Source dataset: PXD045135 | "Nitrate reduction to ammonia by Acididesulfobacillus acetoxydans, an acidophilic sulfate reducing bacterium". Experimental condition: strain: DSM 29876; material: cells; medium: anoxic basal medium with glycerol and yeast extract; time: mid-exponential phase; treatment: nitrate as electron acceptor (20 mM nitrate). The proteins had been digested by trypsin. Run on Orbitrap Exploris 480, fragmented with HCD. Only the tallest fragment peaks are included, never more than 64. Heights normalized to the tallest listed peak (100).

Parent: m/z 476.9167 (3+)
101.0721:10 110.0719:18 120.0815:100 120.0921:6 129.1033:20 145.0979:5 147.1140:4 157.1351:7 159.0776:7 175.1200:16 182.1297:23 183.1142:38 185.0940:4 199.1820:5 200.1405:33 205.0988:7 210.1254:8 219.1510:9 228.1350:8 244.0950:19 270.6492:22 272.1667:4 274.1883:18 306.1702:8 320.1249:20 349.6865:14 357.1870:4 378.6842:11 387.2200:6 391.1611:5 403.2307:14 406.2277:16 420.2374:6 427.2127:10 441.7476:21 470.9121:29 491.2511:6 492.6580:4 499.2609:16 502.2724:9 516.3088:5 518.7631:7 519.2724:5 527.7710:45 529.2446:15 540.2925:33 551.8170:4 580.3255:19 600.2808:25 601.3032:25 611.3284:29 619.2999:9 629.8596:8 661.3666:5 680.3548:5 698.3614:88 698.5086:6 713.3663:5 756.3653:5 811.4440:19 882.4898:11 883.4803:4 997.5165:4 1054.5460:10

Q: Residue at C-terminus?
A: R, arginine.

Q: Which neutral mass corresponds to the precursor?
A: Computed: 1427.728 Da. Method: (m/z − 1.00728) × 3.

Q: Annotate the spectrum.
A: 175.1200 = y1 +R, 274.1883 = y2 +V, 403.2307 = y3 +E, 540.2925 = y4 +H, 270.6492 = y4++, 611.3284 = y5 +A, 306.1702 = y5++, 698.3614 = y6 +S, 349.6865 = y6++, 811.4440 = y7 +L, 406.2277 = y7++, 882.4898 = y8 +A, 441.7476 = y8++, 997.5165 = y9 +D, 499.2609 = y9++, 1054.5460 = y10 +G, 527.7710 = y10++, 601.3032 = y11++ +F, 228.1350 = b2 +QV, 680.3548 = y6-H2O, 518.7631 = y10-H2O++, 210.1254 = b2-H2O, 357.1870 = b3-H2O, 529.2446 = b5-H2O, 600.2808 = b6-H2O, 713.3663 = b7-H2O, 619.2999 = b12-NH3++, 101.0721 = a1, 200.1405 = a2, 470.9121 = p-H2O+++, 159.0776 = internal SA, 205.0988 = internal FG, 244.0950 = internal GDA, 320.1249 = internal FGD, 391.1611 = internal FGDA, 110.0719 = Imm-H, 120.0815 = Imm-F

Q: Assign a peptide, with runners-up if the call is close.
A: {"QVFGDALSAHEVR": 0.99}